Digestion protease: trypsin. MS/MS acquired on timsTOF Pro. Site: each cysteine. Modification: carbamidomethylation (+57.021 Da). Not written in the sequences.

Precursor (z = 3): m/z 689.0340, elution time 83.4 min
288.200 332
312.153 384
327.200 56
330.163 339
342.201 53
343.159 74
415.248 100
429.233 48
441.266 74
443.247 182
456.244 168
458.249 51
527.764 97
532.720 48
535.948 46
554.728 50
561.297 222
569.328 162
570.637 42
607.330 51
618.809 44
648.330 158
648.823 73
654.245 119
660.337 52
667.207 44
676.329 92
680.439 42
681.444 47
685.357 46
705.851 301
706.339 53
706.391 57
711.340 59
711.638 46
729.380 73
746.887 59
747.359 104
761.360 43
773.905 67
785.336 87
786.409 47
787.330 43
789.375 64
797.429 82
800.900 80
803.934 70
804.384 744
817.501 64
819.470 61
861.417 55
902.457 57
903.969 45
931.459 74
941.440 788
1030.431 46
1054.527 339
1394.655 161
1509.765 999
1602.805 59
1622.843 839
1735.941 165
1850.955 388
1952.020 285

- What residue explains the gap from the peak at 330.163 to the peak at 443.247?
  For a gap of 113.084, the match is leucine or isoleucine (L/I), with residue mass 113.084.

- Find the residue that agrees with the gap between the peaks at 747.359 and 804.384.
  For a gap of 57.025, the match is glycine (G), with residue mass 57.021.

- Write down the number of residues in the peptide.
  19 residues long.

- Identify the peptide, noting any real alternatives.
  1. LTDIIVNEILHGADGTDIR - 0.99

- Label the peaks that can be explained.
  288.20: y2; 561.30: y5; 676.33: y6; 747.36: y7; 804.38: y8; 941.44: y9; 1054.53: y10; 527.76: y10 2+; 648.82: y12 2+; 705.85: y13 2+; 1509.77: y14; 1622.84: y15; 1735.94: y16; 1850.96: y17; 1952.02: y18; 330.16: b3; 443.25: b4; 746.89: y14-NH3 2+; 312.15: b3-H2O; 327.20: int IVN; 342.20: int DII; 343.16: int VNE; 441.27: int DIIV; 456.24: int IVNE

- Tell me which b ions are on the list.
  b3 and b4.

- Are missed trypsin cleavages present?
  Missed cleavages: none.